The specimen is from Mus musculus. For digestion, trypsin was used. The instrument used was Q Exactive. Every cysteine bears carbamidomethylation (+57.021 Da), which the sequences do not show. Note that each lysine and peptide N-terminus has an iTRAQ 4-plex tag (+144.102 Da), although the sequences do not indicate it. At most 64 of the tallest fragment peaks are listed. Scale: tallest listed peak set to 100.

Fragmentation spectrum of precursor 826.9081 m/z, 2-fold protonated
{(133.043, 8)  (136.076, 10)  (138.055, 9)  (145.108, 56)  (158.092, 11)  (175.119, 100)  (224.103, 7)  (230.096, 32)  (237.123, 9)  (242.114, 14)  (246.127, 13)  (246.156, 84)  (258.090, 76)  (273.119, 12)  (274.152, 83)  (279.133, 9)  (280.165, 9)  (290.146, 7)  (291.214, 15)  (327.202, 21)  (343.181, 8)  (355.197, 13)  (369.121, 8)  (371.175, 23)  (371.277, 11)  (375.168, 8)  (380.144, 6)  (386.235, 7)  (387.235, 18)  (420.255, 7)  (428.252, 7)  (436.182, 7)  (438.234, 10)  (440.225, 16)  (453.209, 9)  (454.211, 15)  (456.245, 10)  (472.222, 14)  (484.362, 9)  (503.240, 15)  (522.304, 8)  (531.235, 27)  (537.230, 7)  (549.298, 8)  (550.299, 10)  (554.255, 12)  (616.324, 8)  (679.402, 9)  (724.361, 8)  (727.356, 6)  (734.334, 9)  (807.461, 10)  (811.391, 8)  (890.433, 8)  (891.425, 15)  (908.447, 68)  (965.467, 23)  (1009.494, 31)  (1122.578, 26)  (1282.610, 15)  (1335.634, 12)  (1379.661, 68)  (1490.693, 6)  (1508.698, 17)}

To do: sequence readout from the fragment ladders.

From precursor m/z 826.9081 and charge 2+, the neutral mass comes to 1651.802 Da.

y series, reading in from the C-terminus, initial value water plus a proton (19.018):
y1 175.119: +156.101 = R
y2 290.146: +115.027 = D
y3 453.209: +163.063 = Y
y4 554.255: +101.046 = T
y6 724.361: +170.106 = a gap consistent with A + V, or G + L/I
y7 811.391: +87.030 = S
y8 908.447: +97.056 = P
y9 1009.494: +101.047 = T
y10 1122.578: +113.084 = L/I
y11 1282.610: +160.032 = C(+57.02)
y12 1379.661: +97.051 = P
From the last y ion up to MH+: 273.15 = E with the terminal +144.10

Reading the b ions from the N-terminus, with a proton (1.007) as the start:
b1 274.152: +273.145 = E with the terminal +144.10
b3 531.235: +257.083 = a gap consistent with C(+57.02) + P, or E + Q

Reading, N- to C-terminus: EPCLTPS<170.106>TYDR (unresolved stretches are given as masses). L is written for L/I.

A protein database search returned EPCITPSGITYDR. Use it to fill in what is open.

- GI: calculated 170.106, observed 170.106
Total: 1651.800 Da calculated, 1651.802 Da from the precursor.

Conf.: almost certain, 99%
Matched peaks: 175.119 = y1, 246.156 = a1, 274.152 = b1, 258.090 = internal PC, 908.447 = y8, 1379.661 = y12, 145.108 = whole tag, 230.096 = internal PC-CO, 1009.494 = y9, 531.235 = b3, 1122.578 = y10, 371.175 = internal PCI, 1282.610 = y11, 503.240 = a3, 891.425 = y8-NH3, 242.114 = internal PSG, 472.222 = internal PCIT, 355.197 = internal PSGI, 273.119 = y2-NH3, 554.255 = y4, 158.092 = y1-NH3, 456.245 = internal PSGIT, 136.076 = Y immonium, 453.209 = y3, 890.433 = y8-H2O, 811.391 = y7, 724.361 = y6, 133.043 = C(cam) immonium, 375.168 = internal CIT, 537.230 = y4-NH3, 224.103 = internal PSG-H2O, 436.182 = y3-NH3, 290.146 = y2, 380.144 = internal TYD, 727.356 = b5-H2O